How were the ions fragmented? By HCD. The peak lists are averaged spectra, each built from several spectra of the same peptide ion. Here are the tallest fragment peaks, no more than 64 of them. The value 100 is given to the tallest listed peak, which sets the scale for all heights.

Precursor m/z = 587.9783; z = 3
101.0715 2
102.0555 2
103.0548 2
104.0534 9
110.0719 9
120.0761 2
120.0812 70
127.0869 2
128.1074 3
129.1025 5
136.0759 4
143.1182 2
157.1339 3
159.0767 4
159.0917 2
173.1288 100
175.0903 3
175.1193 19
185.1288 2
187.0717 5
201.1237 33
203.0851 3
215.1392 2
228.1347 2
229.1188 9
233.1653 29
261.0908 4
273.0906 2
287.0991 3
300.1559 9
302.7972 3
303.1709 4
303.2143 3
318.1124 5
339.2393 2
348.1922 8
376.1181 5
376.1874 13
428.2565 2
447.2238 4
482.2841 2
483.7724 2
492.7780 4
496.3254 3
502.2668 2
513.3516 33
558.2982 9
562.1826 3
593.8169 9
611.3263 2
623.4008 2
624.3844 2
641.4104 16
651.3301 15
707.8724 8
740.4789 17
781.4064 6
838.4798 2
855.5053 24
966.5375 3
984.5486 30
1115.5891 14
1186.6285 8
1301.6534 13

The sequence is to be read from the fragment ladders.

The 3+ precursor ion, m/z 587.9783, has neutral mass 1760.913 Da.

In the y series, reading runs from the C-terminus and begins at water plus a proton (19.018):
y1 175.1193: +156.1015 = R
y2 303.2143: +128.0950 = K
y4 513.3516: +210.1373 = tentatively L/I + P, order unknown
y5 641.4104: +128.0588 = Q
y6 740.4789: +99.0685 = V
y7 855.5053: +115.0264 = D
y8 984.5486: +129.0433 = E
y9 1115.5891: +131.0405 = M
y10 1186.6285: +71.0394 = A
y11 1301.6534: +115.0249 = D
From the final y ion to the full peptide (MH+): 460.27 = residues not identified by this step

We read the b series from the N-terminus, starting from a proton (1.007):
b2 201.1237: +200.1164 = tentatively L/I + S, or T + V, order unknown
b3 348.1922: +147.0685 = F

Across the two ladders, b 348.1922 to the complement of y 1301.6534: 113.08 = L/I

Sequence with mass gaps: <200.1164>FLDAMEDVQ<210.1373>KR. Any L could be I.

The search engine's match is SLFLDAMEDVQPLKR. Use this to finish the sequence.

200.1164 = SL (calculated 200.116)
210.1373 = PL (calculated 210.137)
The whole peptide comes to 1760.913 Da, against 1760.913 measured.

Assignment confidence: 0.99
Identified fragments: 101.0715 imm. Q; 102.0555 imm. E; 104.0534 imm. M; 120.0812 imm. F; 159.0767 int. DA-CO; 173.1288 a2; 175.0903 int. AM-CO; 175.1193 y1; 187.0717 int. DA; 201.1237 b2; 203.0851 int. AM; 228.1347 int. VQ; 229.1188 int. LD; 261.0908 int. ME; 300.1559 int. LDA; 303.2143 y2; 318.1124 int. DAM; 339.2393 int. PLK; 348.1922 b3; 376.1181 int. MED; 376.1874 int. FLD; 428.2565 y7++; 447.2238 int. FLDA; 483.7724 y8-H2O++; 492.7780 y8++; 496.3254 y4-NH3; 513.3516 y4; 558.2982 y9++; 593.8169 y10++; 624.3844 y5-NH3; 641.4104 y5; 651.3301 y11++; 707.8724 y12++; 740.4789 y6; 781.4064 y13++; 838.4798 y7-NH3; 855.5053 y7; 966.5375 y8-H2O; 984.5486 y8; 1115.5891 y9; 1186.6285 y10; 1301.6534 y11